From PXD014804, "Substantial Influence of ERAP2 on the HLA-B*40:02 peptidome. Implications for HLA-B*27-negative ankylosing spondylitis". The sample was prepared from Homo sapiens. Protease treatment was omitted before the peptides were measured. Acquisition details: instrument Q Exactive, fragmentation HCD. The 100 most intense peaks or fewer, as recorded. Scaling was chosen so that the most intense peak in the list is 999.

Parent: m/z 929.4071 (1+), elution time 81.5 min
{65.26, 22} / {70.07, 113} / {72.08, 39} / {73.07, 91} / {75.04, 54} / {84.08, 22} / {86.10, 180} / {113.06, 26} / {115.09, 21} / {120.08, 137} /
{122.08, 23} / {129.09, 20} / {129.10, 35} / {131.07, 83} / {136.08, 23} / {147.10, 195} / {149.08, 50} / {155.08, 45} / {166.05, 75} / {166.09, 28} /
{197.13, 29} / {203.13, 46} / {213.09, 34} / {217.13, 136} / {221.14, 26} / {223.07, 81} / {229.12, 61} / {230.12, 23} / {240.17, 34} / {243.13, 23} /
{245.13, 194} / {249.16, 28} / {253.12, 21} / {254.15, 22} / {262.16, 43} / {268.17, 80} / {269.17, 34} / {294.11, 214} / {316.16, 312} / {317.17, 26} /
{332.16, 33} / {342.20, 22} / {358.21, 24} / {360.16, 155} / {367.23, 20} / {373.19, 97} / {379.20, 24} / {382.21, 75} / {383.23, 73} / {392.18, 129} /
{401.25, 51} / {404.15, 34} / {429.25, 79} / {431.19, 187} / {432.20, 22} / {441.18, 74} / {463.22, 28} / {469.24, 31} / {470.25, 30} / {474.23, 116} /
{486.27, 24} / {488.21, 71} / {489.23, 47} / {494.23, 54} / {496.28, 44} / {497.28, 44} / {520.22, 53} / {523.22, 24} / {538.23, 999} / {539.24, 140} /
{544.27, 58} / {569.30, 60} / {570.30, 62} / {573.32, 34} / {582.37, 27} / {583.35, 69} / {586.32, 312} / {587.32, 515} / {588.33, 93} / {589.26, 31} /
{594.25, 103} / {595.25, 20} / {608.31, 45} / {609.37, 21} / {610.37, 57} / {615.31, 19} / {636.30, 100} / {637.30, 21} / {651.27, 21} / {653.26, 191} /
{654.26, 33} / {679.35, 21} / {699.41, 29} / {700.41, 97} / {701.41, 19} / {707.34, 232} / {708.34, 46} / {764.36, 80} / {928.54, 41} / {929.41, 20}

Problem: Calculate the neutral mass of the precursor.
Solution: First m/z − 1.00728, then × 1: 928.400 Da.

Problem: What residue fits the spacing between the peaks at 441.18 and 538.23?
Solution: The observed gap, 97.05, agrees with the residue mass of proline (P), 97.05.

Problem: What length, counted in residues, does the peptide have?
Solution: 8 residues.

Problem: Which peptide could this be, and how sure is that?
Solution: IYDPFAGM[Oxidation] (99%)

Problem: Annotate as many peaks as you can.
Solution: 538.23 (y5); 316.16 (int. PFA); 707.34 (b6); 294.11 (y3); 653.26 (y6); 431.19 (int. DPFA); 86.10 (L/I immonium); 360.16 (int. DPF); 539.24 (y5 iso1); 120.08 (F immonium); 392.18 (b3); 474.23 (y5-CH4SO); 70.07 (P immonium); 636.30 (b5); 373.19 (int. PFAG); 223.07 (y2); 764.36 (b7); 166.05 (y1); 441.18 (y4); 489.23 (b4); 708.34 (b6 iso1); 608.31 (a5); 654.26 (y6 iso1); 589.26 (y6-CH4SO); 249.16 (a2); 317.17 (int. PFA iso1); 523.22 (int. YDPF); 136.08 (Y immonium); 432.20 (int. DPFA iso1); 929.41 (p)